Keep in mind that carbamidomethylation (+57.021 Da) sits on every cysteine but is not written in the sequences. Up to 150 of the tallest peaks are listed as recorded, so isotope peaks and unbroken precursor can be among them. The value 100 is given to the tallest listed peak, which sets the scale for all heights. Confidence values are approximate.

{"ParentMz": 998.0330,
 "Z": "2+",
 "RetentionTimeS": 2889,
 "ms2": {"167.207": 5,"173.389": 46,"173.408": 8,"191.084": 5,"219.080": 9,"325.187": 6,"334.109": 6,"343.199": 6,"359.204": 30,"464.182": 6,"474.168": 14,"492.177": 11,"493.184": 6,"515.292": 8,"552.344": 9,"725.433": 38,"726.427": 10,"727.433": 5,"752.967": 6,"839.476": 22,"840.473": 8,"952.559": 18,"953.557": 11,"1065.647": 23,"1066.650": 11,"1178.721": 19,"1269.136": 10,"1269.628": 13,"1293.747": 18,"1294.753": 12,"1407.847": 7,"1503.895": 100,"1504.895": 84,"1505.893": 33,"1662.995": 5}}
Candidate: M[+15.9949]ADGTPLDIILNPLGVPSR (0.99)
Modified residues: oxidation on M1 | Elemental formula: C87H147N23O28S | Calculated mass: 1994.0507 Da | Precursor mass error: +0.4 ppm | Explained intensity: 81% | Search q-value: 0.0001 | Protein: DNA-directed RNA polymerase subunit beta (rpoB, A0A0D8FWV3) | Order taken from the database: M1-A2, G4-T5, P6-L7, P13-L14, G15-V16, P17-R19
Fragment annotation: 191.084: a2; 219.080: b2; 325.187: int(LNP); 334.109: b3; 359.204: y3; 464.182: a5; 474.168: b5-H2O; 492.177: b5; 493.184: b5 iso1; 515.292: y5; 552.344: int(PLDII); 725.433: y7; 839.476: y8; 840.473: y8 iso1; 952.559: y9; 953.557: y9 iso1; 1065.647: y10; 1066.650: y10 iso1; 1178.721: y11; 1293.747: y12; 1294.753: y12 iso1; 1503.895: y14; 1504.895: y14 iso1; 1505.893: y14 iso2

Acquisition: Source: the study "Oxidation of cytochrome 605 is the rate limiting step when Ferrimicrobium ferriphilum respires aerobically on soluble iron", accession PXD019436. The specimen is from Ferrimicrobium acidiphilum DSM 19497. The sample: run type: fraction series; strain: DSM 19497; material: cells; fraction: basic reverse phase fraction 04. Enzymatic digestion was performed using trypsin. MS2 spectra: HCD, acquired on Orbitrap Fusion.